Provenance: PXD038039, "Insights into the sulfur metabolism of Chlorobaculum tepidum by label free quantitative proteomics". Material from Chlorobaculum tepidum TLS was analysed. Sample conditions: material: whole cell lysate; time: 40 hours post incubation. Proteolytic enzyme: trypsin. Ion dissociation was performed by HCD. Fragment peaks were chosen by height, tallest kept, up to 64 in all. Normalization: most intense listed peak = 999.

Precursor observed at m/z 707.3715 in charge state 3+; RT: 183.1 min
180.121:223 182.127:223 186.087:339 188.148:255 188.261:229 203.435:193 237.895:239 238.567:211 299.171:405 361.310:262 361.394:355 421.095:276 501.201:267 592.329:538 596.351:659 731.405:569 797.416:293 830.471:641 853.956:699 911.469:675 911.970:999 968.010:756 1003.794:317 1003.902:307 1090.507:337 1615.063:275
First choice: NALDIQNLGESLVTQLVDR with a sodium ion in place of a proton (+21.982 Da) (unlocalised)
Match confidence: 40%
Alternatives: none
Measured neutral mass: 2119.093 Da
Labelled peaks: 186.087 b2, 299.171 b3, 731.405 y6, 797.416 y14^2+, 830.471 y7, 853.956 y15^2+, 911.469 y16^2+, 911.970 y16^2+ 13C, 968.010 y17^2+, 1090.507 b10